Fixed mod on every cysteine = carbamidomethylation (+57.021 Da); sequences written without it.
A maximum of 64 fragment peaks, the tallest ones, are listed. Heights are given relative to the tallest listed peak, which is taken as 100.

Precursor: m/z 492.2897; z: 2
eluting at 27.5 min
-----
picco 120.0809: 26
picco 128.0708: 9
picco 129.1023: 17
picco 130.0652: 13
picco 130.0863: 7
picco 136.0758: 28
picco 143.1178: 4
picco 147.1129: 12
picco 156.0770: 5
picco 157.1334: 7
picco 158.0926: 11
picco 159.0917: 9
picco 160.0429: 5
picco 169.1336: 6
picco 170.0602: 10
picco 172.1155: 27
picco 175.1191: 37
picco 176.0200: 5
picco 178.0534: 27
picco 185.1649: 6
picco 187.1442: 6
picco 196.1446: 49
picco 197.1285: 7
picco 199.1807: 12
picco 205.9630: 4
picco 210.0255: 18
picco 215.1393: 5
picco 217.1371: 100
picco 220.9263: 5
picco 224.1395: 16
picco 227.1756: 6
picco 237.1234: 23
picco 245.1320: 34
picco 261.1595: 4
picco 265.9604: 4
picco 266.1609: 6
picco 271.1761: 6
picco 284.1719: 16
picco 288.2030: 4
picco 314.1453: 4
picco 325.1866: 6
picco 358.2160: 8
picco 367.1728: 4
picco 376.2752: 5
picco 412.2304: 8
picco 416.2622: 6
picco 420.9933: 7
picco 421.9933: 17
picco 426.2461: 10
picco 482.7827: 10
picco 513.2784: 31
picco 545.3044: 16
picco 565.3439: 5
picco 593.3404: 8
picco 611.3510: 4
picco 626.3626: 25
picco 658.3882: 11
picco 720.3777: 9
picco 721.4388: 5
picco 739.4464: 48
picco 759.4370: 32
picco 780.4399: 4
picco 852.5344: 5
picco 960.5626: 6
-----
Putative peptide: MILITGAHK
Estimated probability: 0.99
Modified residues: none
Chemical formula: C44H78N12O11S
Calculated monoisotopic mass: 982.5634 Da
Cleavages seen: 7 of 8
Precursor neutral mass: 982.565 Da
Peptide ends: one end was not made by the enzyme
Annotation: 129.1023 -> y1-H2O, 130.0863 -> y1-NH3, 147.1129 -> y1, 217.1371 -> a2, 245.1320 -> b2, 266.1609 -> y2-H2O, 284.1719 -> y2, 358.2160 -> b3, 367.1728 -> int. TGAH, 412.2304 -> y4, 513.2784 -> y5, 626.3626 -> y6, 721.4388 -> y7-H2O, 739.4464 -> y7, 852.5344 -> y8

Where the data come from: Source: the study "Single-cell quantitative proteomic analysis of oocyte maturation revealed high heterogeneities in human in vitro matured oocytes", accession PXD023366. Organism: Homo sapiens. Experimental condition: material: oocyte (single cell); time: germinal vesicle stage; treatment: none (immature). Protein digestion was performed with trypsin. Instrument: Q Exactive HF; fragmentation: HCD.